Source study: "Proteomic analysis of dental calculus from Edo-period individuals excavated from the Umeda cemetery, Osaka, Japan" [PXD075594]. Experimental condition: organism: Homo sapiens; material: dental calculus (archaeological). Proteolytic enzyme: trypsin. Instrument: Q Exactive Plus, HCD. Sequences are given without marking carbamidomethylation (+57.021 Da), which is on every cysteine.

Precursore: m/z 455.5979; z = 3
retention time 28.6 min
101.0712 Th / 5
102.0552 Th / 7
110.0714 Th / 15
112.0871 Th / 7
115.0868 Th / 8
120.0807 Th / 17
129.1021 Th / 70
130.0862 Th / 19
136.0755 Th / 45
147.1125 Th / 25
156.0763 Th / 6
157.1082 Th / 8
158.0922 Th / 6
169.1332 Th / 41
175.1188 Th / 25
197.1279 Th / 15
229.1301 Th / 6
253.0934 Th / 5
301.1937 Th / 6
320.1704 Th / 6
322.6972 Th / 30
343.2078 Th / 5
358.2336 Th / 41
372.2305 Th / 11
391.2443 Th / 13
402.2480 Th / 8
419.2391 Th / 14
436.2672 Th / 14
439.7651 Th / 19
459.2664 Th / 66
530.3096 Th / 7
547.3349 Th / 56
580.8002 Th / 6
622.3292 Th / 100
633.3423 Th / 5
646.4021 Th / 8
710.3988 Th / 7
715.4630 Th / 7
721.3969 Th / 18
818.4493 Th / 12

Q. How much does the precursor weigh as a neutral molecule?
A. Evaluating 3 × (m/z − 1.00728) gives 1363.772 Da.

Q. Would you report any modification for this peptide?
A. The answer is no.

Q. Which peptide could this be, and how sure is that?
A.
1) RYVKPVYGGVAR, firm

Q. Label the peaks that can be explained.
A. 175.1188 (y1 +R), 402.2480 (y4 +GVA), 459.2664 (y5 +G), 622.3292 (y6 +Y), 721.3969 (y7 +V), 818.4493 (y8 +P), 320.1704 (b2 +RY), 419.2391 (b3 +V), 547.3349 (b4 +K), 322.6972 (b5^2 +P), 372.2305 (b6^2 +V), 157.1082 (y1-H2O), 158.0922 (y1-NH3), 229.1301 (y2-NH3), 530.3096 (b4-NH3), 391.2443 (a3), 169.1332 (internal-PV-CO), 197.1279 (internal-PV), 112.0871 (immonium R-NH3), 136.0755 (immonium Y)